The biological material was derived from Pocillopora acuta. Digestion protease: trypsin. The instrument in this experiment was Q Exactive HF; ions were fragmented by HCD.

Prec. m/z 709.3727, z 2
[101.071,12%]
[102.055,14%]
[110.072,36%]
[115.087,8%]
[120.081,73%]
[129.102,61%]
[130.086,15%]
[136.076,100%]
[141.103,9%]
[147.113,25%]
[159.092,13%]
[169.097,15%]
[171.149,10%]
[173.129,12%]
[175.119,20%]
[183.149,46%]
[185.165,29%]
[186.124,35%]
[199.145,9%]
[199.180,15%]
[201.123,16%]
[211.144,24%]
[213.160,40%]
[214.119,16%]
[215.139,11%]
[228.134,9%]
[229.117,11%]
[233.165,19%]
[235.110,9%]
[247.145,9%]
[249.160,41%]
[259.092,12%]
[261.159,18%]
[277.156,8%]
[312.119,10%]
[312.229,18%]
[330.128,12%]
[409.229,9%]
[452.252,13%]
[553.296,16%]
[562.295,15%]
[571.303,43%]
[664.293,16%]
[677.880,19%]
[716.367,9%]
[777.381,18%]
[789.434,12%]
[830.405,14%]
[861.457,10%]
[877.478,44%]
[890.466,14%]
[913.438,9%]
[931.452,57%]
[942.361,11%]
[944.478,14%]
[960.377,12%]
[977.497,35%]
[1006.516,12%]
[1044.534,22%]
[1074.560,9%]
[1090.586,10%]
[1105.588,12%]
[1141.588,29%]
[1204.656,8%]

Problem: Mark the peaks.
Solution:
mz,ion
147.113,y1 +K
452.252,y4 +FGT
553.296,y5 +T
716.367,y6 +Y
830.405,y7 +N
931.452,y8 +T
1044.534,y9 +L
1141.588,y10 +P
571.303,y10++
277.156,b2 +LY
129.102,y1-H2O
130.086,y1-NH3
913.438,y8-H2O
562.295,y10-H2O++
249.160,a2
120.081,F immonium
136.076,Y immonium

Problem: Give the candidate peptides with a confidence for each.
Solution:
* LYPLTNYTFGTK 99%

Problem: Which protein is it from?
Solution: Cleavage and polyadenylation specificity factor subunit 5 (pdam_00018809, A0A3M6UCT8, Pocillopora damicornis), residues 98 to 109 (shared; other genes: 1).